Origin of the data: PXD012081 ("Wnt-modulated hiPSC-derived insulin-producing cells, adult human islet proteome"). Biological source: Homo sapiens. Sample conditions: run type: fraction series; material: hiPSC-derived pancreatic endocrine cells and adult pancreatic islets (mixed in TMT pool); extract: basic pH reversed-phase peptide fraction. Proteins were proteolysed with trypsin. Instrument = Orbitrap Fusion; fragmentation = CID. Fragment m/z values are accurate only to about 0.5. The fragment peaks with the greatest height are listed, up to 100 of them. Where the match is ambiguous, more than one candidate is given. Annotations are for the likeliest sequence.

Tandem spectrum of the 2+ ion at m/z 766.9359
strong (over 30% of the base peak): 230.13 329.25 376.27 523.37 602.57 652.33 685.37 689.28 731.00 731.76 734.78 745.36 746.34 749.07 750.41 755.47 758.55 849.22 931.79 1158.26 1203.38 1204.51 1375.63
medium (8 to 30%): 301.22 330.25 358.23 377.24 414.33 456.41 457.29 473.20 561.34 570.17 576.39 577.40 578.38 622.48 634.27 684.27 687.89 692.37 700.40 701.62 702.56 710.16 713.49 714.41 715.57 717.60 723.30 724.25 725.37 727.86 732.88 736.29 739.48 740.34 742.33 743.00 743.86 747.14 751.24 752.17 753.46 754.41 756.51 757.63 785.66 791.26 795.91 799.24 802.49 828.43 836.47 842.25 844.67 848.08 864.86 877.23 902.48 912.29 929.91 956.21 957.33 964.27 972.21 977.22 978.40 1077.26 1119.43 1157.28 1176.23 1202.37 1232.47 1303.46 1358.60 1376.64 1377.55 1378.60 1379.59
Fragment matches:
| m/z | ion |
|---|---|
| 602.57 | y5 |
| 844.67 | y7 |
| 301.22 | b1 |
| 931.79 | b6 |
| 456.41 | y4-H2O |
| 785.66 | b5-NH3 |
Peptide candidates: {"(tmt)-ALFQIEQGIER": "80%", "another sequence or form": "20%"}